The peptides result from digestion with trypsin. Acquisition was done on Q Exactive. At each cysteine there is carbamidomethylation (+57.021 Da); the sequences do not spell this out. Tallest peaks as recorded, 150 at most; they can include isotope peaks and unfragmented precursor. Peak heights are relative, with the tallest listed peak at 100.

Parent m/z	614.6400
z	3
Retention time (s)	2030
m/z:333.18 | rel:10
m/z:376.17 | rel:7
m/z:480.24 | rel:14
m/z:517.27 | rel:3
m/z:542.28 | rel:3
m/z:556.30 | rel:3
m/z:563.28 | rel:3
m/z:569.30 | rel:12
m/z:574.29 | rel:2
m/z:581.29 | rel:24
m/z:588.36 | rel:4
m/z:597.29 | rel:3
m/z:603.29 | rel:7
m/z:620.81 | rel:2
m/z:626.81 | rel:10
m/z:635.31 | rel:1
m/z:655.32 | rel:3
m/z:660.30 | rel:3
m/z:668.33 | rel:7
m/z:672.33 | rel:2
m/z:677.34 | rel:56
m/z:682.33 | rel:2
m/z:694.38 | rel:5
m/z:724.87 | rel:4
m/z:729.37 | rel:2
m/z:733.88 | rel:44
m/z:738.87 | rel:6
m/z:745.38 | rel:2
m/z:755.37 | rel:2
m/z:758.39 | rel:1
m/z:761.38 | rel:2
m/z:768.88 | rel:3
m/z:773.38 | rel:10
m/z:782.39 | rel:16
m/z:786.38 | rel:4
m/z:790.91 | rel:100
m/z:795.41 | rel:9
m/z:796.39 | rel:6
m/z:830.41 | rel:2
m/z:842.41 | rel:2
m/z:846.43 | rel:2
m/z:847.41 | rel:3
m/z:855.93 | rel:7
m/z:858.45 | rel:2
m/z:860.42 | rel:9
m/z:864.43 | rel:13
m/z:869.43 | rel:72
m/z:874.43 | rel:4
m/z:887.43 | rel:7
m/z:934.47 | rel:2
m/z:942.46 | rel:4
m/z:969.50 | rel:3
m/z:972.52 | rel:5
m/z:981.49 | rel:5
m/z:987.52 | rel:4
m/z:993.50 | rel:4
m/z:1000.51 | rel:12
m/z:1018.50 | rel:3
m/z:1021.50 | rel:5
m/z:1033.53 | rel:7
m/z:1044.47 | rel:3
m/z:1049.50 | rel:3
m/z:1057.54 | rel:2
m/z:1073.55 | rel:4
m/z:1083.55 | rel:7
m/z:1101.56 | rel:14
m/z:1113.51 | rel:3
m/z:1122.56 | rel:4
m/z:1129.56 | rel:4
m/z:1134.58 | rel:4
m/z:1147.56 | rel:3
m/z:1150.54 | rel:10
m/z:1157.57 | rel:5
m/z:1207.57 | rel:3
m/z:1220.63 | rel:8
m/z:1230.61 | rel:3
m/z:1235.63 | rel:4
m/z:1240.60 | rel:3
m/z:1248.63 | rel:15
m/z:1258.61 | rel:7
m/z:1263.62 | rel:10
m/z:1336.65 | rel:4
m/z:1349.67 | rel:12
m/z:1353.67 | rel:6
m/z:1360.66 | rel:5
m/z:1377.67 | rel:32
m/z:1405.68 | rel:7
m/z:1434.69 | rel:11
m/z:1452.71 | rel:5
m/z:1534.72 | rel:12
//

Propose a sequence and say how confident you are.
* NFNITDRGETITFEGK, probability 99%

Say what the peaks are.
333.18: y3
480.24: y4
563.28: y5-18
569.30: y10^2+
581.29: y5
626.81: y11^2+
668.33: y12-18^2+
677.34: y12^2+
694.38: y6
724.87: y13-18^2+
733.88: y13^2+
755.37: b13^2+
782.39: y14-17^2+
790.91: y14^2+
795.41: y7
855.93: y15-17^2+
864.43: y15^2+
981.49: y9
1336.65: y12-17
1353.67: y12

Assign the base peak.
At m/z 790.91 the ion is y14^2+, which denotes the last 14 residues (NITDRGETITFEGK), charge 2+.

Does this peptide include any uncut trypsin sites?
No cut occurred after R7, so the count is 1.